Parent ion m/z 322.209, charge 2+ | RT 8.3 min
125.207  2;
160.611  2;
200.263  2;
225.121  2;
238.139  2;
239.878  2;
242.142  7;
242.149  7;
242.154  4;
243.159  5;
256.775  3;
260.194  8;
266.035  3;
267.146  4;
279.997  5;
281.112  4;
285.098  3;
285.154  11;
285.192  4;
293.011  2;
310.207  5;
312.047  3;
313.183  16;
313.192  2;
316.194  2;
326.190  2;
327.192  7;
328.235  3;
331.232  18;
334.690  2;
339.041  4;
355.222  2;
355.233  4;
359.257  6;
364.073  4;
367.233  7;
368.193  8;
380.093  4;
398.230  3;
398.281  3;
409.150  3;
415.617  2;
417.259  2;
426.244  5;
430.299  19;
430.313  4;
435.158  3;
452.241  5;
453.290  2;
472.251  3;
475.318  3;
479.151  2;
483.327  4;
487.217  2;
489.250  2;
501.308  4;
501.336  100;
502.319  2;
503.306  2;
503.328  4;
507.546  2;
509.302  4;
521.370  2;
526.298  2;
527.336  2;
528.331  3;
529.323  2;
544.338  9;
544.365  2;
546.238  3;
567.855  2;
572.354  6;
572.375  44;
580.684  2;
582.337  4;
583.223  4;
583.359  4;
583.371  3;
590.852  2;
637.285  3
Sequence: AAAVALK (98%)
Mods: none
Calculated monoisotopic mass: 642.4065 Da
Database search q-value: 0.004
Measured neutral mass: 642.403 Da
Assignments: AAV internal = 242.149; y2 = 260.194; a4 = 285.192; b4 = 313.183; y3 = 331.232; AVAL internal = 355.233; y4 = 430.299; y5 = 501.336; y6 = 572.375

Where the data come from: The sample was sourced from Caulobacter vibrioides. Experimental condition: material: whole cells (total protein fraction). Protein cleavage by trypsin. The peptides were measured on timsTOF Pro.